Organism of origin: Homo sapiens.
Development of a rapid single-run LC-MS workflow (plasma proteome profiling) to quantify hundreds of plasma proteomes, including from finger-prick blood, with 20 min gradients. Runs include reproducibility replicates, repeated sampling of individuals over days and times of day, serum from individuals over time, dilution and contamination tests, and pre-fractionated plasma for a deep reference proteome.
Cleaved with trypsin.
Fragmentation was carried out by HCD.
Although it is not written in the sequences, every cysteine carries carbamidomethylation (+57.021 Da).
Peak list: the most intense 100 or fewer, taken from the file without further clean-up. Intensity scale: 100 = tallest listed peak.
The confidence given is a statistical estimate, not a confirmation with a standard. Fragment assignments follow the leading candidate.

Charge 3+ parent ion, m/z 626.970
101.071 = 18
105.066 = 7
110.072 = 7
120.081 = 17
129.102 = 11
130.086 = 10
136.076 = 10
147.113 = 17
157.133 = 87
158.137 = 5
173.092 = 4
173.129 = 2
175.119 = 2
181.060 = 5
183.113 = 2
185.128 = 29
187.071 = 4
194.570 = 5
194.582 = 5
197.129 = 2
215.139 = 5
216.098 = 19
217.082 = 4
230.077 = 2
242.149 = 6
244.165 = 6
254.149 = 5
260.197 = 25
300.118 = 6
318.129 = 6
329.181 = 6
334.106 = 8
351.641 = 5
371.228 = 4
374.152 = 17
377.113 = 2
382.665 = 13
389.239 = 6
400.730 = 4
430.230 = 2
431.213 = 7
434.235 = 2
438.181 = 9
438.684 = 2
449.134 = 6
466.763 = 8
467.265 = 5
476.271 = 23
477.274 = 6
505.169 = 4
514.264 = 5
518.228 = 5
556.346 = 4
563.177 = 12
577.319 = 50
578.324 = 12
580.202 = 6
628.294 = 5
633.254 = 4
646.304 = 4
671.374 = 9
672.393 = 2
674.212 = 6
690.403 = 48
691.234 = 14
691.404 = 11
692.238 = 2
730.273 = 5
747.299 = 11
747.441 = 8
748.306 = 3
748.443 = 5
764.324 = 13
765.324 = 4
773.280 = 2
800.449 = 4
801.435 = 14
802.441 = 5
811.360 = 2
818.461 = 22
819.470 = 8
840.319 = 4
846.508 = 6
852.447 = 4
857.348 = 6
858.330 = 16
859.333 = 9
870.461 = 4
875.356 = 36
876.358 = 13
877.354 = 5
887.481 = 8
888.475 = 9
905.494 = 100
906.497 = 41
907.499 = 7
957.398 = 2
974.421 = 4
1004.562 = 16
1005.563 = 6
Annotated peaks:
y1 +K: 147.11
y2 +L: 260.20
y3 +E: 389.24
y4 +S: 476.27
y5 +T: 577.32
y6 +L: 690.40
y7 +Q: 818.46
y8 +S: 905.49
y9 +V: 1004.56
b2 +AI: 185.13
b3 +G: 242.15
b5 +EM[+15.9949]: 518.23
b6 +D: 633.25
b7 +N: 747.30
b8 +Q: 875.36
b9 +V: 974.42
y1-18: 129.10
y1-17: 130.09
y3-18: 371.23
y6-18: 672.39
y7-18: 800.45
y7-17: 801.44
y7-18^2+: 400.73
y8-18: 887.48
y8-17: 888.48
b7-17: 730.27
b8-64: 811.36
b8-18: 857.35
b8-17: 858.33
b9-17: 957.40
a2: 157.13
int. GE: 187.07
int. LT-18: 197.13
int. LT: 215.14
int. SQ: 216.10
int. SE: 217.08
int. DN: 230.08
int. TSE-18: 300.12
int. TSE: 318.13
int. SQL: 329.18
int. GEM[+15.9949]: 334.11
int. M[+15.9949]DN: 377.11
int. SQLT: 430.23
int. LTSE: 431.21
int. GEM[+15.9949]D: 449.13
int. M[+15.9949]DNQ: 505.17
imm Q: 101.07
a2 13C: 158.14
y4 13C: 477.27
y5 13C: 578.32
y6 13C: 691.40
b7 13C: 748.31
y7-17 13C: 802.44
y7 13C: 819.47
b8-17 13C: 859.33
b8 13C: 876.36
b8 13C2: 877.35
y8 13C: 906.50
y8 13C2: 907.50
y9 13C: 1005.56
Candidate: AIGEM[+15.9949]DNQVSQLTSELK
Estimated probability: 90%
Runners-up: none close
Modifications: oxidation on M5
Molecular formula: C77H131N21O31S
Monoisotopic mass: 1877.9041 Da
Explained intensity: 76%
Backbone bonds with an ion: 14 of 16
Protein match: Collectin-11 (COLEC11, Q9BWP8)
Order taken from the database: A1-I2, E4-M5